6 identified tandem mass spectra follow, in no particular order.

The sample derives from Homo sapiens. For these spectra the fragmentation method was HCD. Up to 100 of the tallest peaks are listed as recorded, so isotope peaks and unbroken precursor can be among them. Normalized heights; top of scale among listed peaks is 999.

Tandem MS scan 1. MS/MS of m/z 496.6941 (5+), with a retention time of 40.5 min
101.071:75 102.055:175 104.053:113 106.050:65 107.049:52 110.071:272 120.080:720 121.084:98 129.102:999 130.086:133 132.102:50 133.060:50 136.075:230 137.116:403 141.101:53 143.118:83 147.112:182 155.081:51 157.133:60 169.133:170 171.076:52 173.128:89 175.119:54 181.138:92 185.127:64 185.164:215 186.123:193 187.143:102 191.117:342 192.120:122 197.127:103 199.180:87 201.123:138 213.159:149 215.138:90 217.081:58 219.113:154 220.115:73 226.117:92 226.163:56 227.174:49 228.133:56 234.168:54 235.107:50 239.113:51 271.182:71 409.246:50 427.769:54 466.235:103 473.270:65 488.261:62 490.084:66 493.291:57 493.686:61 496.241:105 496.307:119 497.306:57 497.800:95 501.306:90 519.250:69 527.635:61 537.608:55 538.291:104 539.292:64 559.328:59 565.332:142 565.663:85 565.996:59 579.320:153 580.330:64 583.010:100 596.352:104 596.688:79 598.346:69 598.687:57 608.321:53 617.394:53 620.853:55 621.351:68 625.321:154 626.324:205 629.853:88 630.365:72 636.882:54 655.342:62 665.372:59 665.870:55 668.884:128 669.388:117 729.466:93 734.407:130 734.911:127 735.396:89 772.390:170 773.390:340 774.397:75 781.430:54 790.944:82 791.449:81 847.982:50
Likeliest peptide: KTDKTLVLLMGKEGVHGGLINKK
Conf.: probable
Theoretical neutral mass: 2478.4356 Da
Identified fragments: 102.055 [imm. E], 104.053 [imm. M], 110.071 [imm. H], 129.102 [y1-H2O+], 130.086 [y1-NH3+], 147.112 [y1+], 228.133 [b4-H2O++], 473.270 [b4+], 493.291 [precursor-NH3^5], 527.635 [y15+++], 565.332 [y16+++], 565.663 [y16+++ isotope], 565.996 [y16+++ 2nd isotope], 598.346 [y17+++], 668.884 [y13++], 669.388 [y13++ isotope], 729.466 [y7+], 734.407 [y14++], 734.911 [y14++ isotope], 790.944 [y15++], 791.449 [y15++ isotope]

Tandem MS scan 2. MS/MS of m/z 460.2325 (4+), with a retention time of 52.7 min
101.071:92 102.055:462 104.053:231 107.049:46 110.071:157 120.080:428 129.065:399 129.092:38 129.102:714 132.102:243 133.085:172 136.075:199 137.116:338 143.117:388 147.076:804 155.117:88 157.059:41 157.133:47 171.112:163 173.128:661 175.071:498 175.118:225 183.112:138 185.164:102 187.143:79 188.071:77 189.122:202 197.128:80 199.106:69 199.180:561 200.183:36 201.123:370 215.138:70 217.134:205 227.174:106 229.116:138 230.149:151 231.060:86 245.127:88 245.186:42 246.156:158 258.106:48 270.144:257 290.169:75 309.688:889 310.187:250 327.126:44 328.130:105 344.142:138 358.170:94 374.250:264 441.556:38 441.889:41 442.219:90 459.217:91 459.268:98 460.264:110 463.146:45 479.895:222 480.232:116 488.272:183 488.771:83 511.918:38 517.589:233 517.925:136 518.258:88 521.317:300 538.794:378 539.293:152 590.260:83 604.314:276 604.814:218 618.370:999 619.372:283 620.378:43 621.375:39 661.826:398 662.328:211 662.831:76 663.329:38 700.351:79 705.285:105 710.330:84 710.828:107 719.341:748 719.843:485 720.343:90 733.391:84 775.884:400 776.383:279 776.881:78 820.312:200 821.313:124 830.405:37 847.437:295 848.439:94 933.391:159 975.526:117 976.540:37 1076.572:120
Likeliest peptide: SSLLDDMTKNDPFKAR
Conf.: confident
Theoretical neutral mass: 1836.9040 Da
Identified fragments: 104.053 [imm. M], 120.080 [imm. F], 147.076 [a2+], 157.059 [b2-H2O+], 173.128 [internal SL-CO], 175.071 [b2+], 175.118 [y1+], 183.112 [internal SL-H2O], 199.180 [internal LL-CO], 200.183 [internal LL-CO isotope], 201.123 [internal SL], 217.134 [internal PF-CO], 227.174 [internal LL], 229.116 [internal LD], 230.149 [internal TK], 231.060 [internal DD], 245.127 [internal PF], 246.156 [y2+], 270.144 [b3-H2O+], 309.688 [y5++], 310.187 [y5++ isotope], 327.126 [internal NDP], 344.142 [internal LDD], 358.170 [internal KND], 374.250 [y3+], 441.556 [y11+++], 441.889 [y11+++ isotope], 459.217 [internal TKND], 463.146 [internal DDMT], 479.895 [y12+++], 480.232 [y12+++ isotope], 488.272 [y8++], 488.771 [y8++ isotope], 517.589 [y13+++], 517.925 [y13+++ isotope], 518.258 [y13+++ 2nd isotope], 521.317 [y4+], 538.794 [y9++], 539.293 [y9++ isotope], 604.314 [y10++], 604.814 [y10++ isotope], 618.370 [y5+], 619.372 [y5+ isotope], 620.378 [y5+ 2nd isotope], 661.826 [y11++], 662.328 [y11++ isotope], 662.831 [y11++ 2nd isotope], 663.329 [y11++ 3rd isotope], 710.330 [y12-H2O++], 710.828 [y12-NH3++], 719.341 [y12++], 719.843 [y12++ isotope], 720.343 [y12++ 2nd isotope], 733.391 [y6+], 775.884 [y13++], 776.383 [y13++ isotope], 776.881 [y13++ 2nd isotope], 830.405 [y7-NH3+], 847.437 [y7+], 848.439 [y7+ isotope], 975.526 [y8+], 1076.572 [y9+]

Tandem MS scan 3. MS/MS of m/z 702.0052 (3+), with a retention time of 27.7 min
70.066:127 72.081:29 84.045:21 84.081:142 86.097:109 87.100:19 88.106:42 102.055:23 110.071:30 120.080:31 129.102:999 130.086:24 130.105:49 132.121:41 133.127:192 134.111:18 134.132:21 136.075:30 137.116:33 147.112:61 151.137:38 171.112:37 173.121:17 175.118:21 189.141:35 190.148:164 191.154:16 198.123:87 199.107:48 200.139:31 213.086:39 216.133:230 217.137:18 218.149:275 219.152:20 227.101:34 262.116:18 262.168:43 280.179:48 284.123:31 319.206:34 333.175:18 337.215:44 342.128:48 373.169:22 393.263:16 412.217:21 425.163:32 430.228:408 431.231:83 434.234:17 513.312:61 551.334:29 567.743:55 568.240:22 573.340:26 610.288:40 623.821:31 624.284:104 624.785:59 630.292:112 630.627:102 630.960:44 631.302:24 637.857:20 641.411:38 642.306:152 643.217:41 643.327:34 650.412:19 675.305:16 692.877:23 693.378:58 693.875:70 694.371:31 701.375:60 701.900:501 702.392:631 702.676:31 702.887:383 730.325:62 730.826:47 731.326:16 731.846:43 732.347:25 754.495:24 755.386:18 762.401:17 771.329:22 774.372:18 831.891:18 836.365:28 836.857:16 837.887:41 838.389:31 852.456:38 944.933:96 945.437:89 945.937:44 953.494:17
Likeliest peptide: SKPEDWDKPEHIPDPDAK
Conf.: confident
Theoretical neutral mass: 2102.9909 Da
Identified fragments: 70.066 [imm. P], 84.045 [imm. E-H2O], 84.081 [imm. K-NH3], 86.097 [imm. L/I], 87.100 [imm. L/I isotope], 102.055 [imm. E], 110.071 [imm. H], 129.102 [y1-H2O+], 130.086 [y1-NH3+], 130.105 [y1-H2O+ isotope], 147.112 [y1+], 198.123 [b2-H2O+], 199.107 [b2-NH3+], 200.139 [y2-H2O+], 216.133 [b2+], 217.137 [b2+ isotope], 218.149 [y2+], 219.152 [y2+ isotope], 284.123 [internal PDA], 333.175 [y3+], 342.128 [internal PED], 412.217 [y4-H2O+], 425.163 [internal PDPD], 430.228 [y4+], 431.231 [y4+ isotope], 623.821 [y11++], 630.292 [y16+++], 630.627 [y16+++ isotope], 630.960 [y16+++ 2nd isotope], 642.306 [y6+], 675.305 [b11++], 731.846 [b12++], 732.347 [b12++ isotope], 755.386 [y7+], 771.329 [internal PEDWDK], 774.372 [y13++], 831.891 [y14++], 837.887 [b14++], 838.389 [b14++ isotope], 944.933 [y16++], 945.437 [y16++ isotope], 945.937 [y16++ 2nd isotope]

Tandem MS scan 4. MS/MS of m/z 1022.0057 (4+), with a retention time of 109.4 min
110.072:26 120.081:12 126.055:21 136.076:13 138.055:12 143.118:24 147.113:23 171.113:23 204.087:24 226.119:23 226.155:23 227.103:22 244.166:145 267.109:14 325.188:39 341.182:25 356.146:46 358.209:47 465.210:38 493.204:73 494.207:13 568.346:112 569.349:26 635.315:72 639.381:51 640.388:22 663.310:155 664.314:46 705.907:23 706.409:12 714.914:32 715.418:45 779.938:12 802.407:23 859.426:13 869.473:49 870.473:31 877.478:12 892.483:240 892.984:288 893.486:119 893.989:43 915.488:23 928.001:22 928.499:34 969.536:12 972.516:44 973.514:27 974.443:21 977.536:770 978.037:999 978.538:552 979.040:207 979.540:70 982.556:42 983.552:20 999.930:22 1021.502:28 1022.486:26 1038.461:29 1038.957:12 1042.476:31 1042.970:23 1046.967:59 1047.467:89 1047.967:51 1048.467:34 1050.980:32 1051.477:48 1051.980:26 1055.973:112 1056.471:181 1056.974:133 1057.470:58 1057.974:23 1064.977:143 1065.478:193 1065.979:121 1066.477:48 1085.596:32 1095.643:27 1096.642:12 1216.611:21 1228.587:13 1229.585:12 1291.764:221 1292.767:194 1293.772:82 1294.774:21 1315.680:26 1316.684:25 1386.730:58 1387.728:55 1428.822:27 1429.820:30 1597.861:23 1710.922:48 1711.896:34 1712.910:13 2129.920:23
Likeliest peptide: DDM(+15.99)EKIWHHTFYNELRVAPEEHPVLLTEAPLNPK
Conf.: probable
Theoretical neutral mass: 4084.0153 Da
Identified fragments: 110.072 [imm. H], 120.081 [imm. F], 136.076 [imm. Y], 143.118 [internal VA-CO], 147.113 [y1+], 171.113 [internal VA], 226.155 [y2-H2O+], 227.103 [internal PE], 244.166 [y2+], 267.109 [internal EH], 325.188 [internal PLN], 341.182 [y3-NH3+], 356.146 [internal PEE], 358.209 [y3+], 493.204 [internal PEEH], 494.207 [internal PEEH isotope], 568.346 [y5+], 569.349 [y5+ isotope], 639.381 [y6+], 640.388 [y6+ isotope], 705.907 [y13-H2O++], 706.409 [y13-H2O++ isotope], 714.914 [y13++], 715.418 [y13++ isotope], 869.473 [y8+], 870.473 [y8+ isotope], 892.483 [y16++], 892.984 [y16++ isotope], 893.486 [y16++ 2nd isotope], 893.989 [y16++ 3rd isotope], 928.001 [y17++], 928.499 [y17++ isotope], 977.536 [y18++], 978.037 [y18++ isotope], 978.538 [y18++ 2nd isotope], 979.040 [y18++ 3rd isotope], 982.556 [y9+], 983.552 [y9+ isotope], 1095.643 [y10+], 1096.642 [y10+ isotope], 1291.764 [y12+], 1292.767 [y12+ isotope], 1293.772 [y12+ 2nd isotope], 1294.774 [y12+ 3rd isotope], 1428.822 [y13+], 1429.820 [y13+ isotope]

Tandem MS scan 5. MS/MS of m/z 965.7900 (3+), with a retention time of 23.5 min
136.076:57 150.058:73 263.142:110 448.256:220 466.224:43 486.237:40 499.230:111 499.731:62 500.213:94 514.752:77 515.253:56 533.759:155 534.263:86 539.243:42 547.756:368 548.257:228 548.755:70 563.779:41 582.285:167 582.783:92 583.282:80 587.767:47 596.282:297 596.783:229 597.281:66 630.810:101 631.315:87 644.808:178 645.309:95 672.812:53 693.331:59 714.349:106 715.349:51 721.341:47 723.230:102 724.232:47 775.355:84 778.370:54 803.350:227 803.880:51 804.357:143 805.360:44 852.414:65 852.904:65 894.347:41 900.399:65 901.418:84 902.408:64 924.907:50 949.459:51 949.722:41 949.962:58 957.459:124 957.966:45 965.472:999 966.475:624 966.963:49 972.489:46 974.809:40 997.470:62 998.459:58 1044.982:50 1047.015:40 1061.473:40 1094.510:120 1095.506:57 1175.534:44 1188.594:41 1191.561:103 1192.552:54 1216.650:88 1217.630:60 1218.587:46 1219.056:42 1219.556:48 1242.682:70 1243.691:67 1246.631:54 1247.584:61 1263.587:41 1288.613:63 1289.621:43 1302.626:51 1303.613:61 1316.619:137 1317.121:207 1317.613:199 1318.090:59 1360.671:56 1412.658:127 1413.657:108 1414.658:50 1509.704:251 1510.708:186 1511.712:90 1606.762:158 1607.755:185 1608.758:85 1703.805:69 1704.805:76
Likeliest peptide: YGPQYGHPPPPPPPPEYGPHADSPVLM via the M+1 peak
Conf.: probable
Theoretical neutral mass: 2893.3534 Da
Identified fragments: 136.076 [imm. Y], 150.058 [y1+], 263.142 [y2+], 499.230 [b9++], 499.731 [b9++ isotope], 539.243 [b10-NH3++], 547.756 [b10++], 548.257 [b10++ isotope], 548.755 [b10++ 2nd isotope], 587.767 [b11-NH3++], 596.282 [b11++], 596.783 [b11++ isotope], 597.281 [b11++ 2nd isotope], 644.808 [b12++], 645.309 [b12++ isotope], 693.331 [b13++], 714.349 [y7-H2O+], 715.349 [y7-H2O+ isotope], 775.355 [a7+], 803.350 [b7+], 803.880 [y15++], 804.357 [b7+ isotope], 805.360 [b7+ 2nd isotope], 852.414 [y16++], 900.399 [b8+], 949.459 [y18++], 949.962 [y18++ isotope], 1094.510 [b10+], 1095.506 [b10+ isotope], 1191.561 [b11+], 1288.613 [b12+], 1289.621 [b12+ isotope], 1316.619 [b25++], 1317.121 [b25++ isotope], 1317.613 [b25++ 2nd isotope], 1412.658 [y13+], 1413.657 [y13+ isotope], 1414.658 [y13+ 2nd isotope], 1509.704 [y14+], 1510.708 [y14+ isotope], 1511.712 [y14+ 2nd isotope], 1606.762 [y15+], 1607.755 [y15+ isotope], 1608.758 [y15+ 2nd isotope], 1703.805 [y16+], 1704.805 [y16+ isotope]

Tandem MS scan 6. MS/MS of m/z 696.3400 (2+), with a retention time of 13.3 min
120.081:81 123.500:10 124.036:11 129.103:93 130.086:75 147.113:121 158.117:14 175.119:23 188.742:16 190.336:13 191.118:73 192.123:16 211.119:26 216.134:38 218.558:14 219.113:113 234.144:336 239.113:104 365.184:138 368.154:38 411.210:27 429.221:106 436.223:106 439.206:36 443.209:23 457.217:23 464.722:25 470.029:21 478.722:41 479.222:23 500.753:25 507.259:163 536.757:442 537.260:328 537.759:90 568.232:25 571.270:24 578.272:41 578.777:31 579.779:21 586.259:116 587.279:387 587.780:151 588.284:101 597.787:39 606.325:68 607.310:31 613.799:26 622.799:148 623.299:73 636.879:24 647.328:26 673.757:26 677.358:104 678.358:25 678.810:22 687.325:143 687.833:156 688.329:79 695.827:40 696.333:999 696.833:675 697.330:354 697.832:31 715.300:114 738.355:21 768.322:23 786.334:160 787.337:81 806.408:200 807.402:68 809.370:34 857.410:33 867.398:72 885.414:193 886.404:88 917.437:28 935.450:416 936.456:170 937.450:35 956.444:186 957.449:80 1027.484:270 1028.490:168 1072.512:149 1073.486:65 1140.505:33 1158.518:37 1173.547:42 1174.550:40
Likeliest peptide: FATHEEAVAAMSK
Conf.: probable
Theoretical neutral mass: 1390.6551 Da
Identified fragments: 120.081 [imm. F], 129.103 [y1-H2O+], 130.086 [y1-NH3+], 147.113 [y1+], 191.118 [a2+], 192.123 [a2+ isotope], 211.119 [internal TH-CO], 216.134 [y2-H2O+], 219.113 [b2+], 234.144 [y2+], 239.113 [internal TH], 365.184 [y3+], 368.154 [internal THE], 429.221 [a4+], 436.223 [y4+], 439.206 [b4-H2O+], 443.209 [b8++], 457.217 [b4+], 478.722 [b9++], 479.222 [b9++ isotope], 507.259 [y5+], 536.757 [y10++], 537.260 [y10++ isotope], 537.759 [y10++ 2nd isotope], 578.272 [y11-H2O++], 578.777 [y11-H2O++ isotope], 586.259 [b5+], 587.279 [y11++], 587.780 [y11++ isotope], 588.284 [y11++ 2nd isotope], 606.325 [y6+], 613.799 [y12-H2O++], 622.799 [y12++], 623.299 [y12++ isotope], 677.358 [y7+], 678.358 [y7+ isotope], 687.325 [precursor-H2O++], 687.833 [precursor-H2O++ isotope], 688.329 [precursor-H2O++ 2nd isotope], 696.333 [precursor++], 696.833 [precursor++ isotope], 697.330 [precursor++ 2nd isotope], 697.832 [precursor++ 3rd isotope], 715.300 [b6+], 768.322 [b7-H2O+], 786.334 [b7+], 787.337 [b7+ isotope], 806.408 [y8+], 857.410 [a8+], 867.398 [b8-H2O+], 885.414 [b8+], 917.437 [y9-H2O+], 935.450 [y9+], 936.456 [y9+ isotope], 956.444 [b9+], 957.449 [b9+ isotope], 1027.484 [b10+], 1028.490 [b10+ isotope], 1072.512 [y10+], 1140.505 [b11-H2O+], 1158.518 [b11+], 1173.547 [y11+], 1174.550 [y11+ isotope]